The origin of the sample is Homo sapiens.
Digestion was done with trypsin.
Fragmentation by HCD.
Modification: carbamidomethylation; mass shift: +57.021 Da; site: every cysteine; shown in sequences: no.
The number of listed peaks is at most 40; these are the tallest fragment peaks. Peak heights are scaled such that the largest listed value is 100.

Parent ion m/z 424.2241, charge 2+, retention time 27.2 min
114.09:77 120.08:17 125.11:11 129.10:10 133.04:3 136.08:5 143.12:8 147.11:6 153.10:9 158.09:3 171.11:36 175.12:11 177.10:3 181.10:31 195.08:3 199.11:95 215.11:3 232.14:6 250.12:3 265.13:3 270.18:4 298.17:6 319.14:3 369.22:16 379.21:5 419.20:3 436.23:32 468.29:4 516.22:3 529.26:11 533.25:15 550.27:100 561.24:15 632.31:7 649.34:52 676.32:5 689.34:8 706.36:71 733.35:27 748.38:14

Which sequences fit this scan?
* [Acetyl]-VGVNGFGR - 99%

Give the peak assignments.
114.09 is a1 | 120.08 is Imm-F | 158.09 is y1-NH3 | 171.11 is a2 | 175.12 is y1 | 181.10 is b2-H2O | 199.11 is b2 | 215.11 is y2-NH3 | 232.14 is y2 | 270.18 is a3 | 298.17 is b3 | 319.14 is int NGF | 379.21 is y3 | 419.20 is y4-NH3 | 436.23 is y4 | 533.25 is y5-NH3 | 550.27 is y5 | 632.31 is y6-NH3 | 649.34 is y6 | 689.34 is y7-NH3 | 706.36 is y7

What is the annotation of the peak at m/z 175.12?
At m/z 175.12: y1, corresponding to the last residue (R), charge 1+.